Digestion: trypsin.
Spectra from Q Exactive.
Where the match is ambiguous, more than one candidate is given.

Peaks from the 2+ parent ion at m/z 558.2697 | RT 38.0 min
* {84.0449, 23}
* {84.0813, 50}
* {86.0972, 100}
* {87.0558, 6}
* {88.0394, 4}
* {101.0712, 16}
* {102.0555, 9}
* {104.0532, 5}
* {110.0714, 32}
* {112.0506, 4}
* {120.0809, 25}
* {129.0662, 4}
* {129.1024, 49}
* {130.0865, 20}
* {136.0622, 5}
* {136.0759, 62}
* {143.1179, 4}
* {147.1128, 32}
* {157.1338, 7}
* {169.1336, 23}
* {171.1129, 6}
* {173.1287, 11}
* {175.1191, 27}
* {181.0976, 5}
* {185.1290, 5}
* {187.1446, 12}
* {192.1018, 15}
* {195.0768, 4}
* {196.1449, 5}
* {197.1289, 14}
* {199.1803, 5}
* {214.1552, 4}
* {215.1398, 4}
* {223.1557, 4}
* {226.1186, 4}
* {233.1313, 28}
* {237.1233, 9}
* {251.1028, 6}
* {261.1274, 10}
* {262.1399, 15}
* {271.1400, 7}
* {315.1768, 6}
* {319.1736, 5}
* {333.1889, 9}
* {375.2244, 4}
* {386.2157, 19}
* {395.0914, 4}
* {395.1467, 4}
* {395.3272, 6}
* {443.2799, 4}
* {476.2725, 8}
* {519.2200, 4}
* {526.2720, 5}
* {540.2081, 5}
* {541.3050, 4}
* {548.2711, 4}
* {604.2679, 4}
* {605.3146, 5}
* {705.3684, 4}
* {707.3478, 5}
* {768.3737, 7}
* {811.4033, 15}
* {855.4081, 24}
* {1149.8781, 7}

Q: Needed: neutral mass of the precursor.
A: (m/z − 1.00728) × 2 = 1114.525 Da.

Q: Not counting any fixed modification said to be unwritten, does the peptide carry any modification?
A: Yes, list oxidation on M1.

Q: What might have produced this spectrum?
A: M[+15.9949]LSYETLDK (high, 99%)

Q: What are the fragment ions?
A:
84.0449 → E-H2O immonium
84.0813 → K-NH3 immonium
86.0972 → L/I immonium
88.0394 → D immonium
102.0555 → E immonium
104.0532 → M immonium
129.1024 → y1-H2O
130.0865 → y1-NH3
136.0759 → Y immonium
147.1128 → y1
197.1289 → b2-CH4SO
233.1313 → a2
261.1274 → b2
262.1399 → y2
375.2244 → y3
476.2725 → y4
526.2720 → parent-CH4SO 2+
605.3146 → y5
768.3737 → y6
855.4081 → y7

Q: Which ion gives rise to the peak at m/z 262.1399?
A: What appears at m/z 262.1399 is y2, namely the last 2 residues (DK), charge 1+.